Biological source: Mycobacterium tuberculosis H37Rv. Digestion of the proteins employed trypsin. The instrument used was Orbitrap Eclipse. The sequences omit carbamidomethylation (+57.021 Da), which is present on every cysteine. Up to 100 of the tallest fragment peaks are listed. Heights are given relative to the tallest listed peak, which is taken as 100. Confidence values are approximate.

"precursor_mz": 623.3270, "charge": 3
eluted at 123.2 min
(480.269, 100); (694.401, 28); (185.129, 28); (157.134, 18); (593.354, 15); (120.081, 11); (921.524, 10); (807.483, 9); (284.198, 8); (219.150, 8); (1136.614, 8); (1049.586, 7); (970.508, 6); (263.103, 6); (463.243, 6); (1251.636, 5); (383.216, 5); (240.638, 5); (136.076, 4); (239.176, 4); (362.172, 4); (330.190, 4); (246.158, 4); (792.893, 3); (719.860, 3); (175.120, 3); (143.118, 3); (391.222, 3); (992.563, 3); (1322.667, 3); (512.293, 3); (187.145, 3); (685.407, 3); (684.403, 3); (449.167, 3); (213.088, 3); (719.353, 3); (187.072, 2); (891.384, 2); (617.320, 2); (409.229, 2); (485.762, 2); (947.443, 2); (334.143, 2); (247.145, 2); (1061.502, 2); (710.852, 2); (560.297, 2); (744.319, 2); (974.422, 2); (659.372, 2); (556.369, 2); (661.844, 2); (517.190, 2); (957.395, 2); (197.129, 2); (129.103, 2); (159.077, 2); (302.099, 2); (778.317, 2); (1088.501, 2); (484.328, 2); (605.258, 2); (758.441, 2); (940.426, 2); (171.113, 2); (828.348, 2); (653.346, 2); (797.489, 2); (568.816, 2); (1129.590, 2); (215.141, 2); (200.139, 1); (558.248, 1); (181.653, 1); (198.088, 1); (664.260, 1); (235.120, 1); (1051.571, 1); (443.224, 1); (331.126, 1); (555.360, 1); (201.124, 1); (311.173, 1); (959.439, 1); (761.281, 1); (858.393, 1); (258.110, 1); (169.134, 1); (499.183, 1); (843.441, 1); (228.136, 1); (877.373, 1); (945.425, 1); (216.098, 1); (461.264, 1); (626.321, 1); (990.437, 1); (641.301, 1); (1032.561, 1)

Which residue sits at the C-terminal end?
Alanine, A.

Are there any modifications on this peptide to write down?
No modification to report.

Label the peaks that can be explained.
246.158 [y(2)], 383.216 [y(3)], 480.269 [y(4)], 240.638 [y(4)^2], 593.354 [y(5)], 694.401 [y(6)], 807.483 [y(7)], 921.524 [y(8)], 461.264 [y(8)^2], 992.563 [y(9)], 1049.586 [y(10)], 1136.614 [y(11)], 568.816 [y(11)^2], 1251.636 [y(12)], 626.321 [y(12)^2], 1322.667 [y(13)], 661.844 [y(13)^2], 719.353 [y(14)^2], 792.893 [y(15)^2], 185.129 [b(2)], 284.198 [b(3)], 617.320 [b(6)], 947.443 [b(10)], 1061.502 [b(11)], 463.243 [y(4)-NH3], 1032.561 [y(10)-NH3], 560.297 [y(11)-NH3^2], 710.852 [y(14)-NH3^2], 858.393 [b(9)-H2O], 157.134 [a(2)], 143.118 [internal-AV-CO], 159.077 [internal-DA-CO], 171.113 [internal-AV], 187.072 [internal-DA], 187.145 [internal-LT-CO], 197.129 [internal-LT-H2O], 198.088 [internal-SGA-H2O], 200.139 [internal-NL-CO], 215.141 [internal-LT], 216.098 [internal-SGA], 219.150 [internal-VF-CO], 228.136 [internal-NL], 235.120 [internal-PH], 247.145 [internal-VF], 263.103 [internal-FD], 302.099 [internal-DAD], 331.126 [internal-ADSG], 362.172 [internal-VFD], 391.222 [internal-PHR], 449.167 [internal-FDAD], 120.081 [F immonium], 719.860 [y(14)^2 iso1]

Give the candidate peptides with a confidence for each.
LAVFDADSGANLTIPHRA
Certainty: 99%
Further peaks fit a co-eluting peptide: IQEEMFYQLEAPVLR, charge 3, m/z 622.65; its peaks: 175.120 [y(1)], 484.328 [y(4)], 555.360 [y(5)], 684.403 [y(6)], 797.489 [y(7)]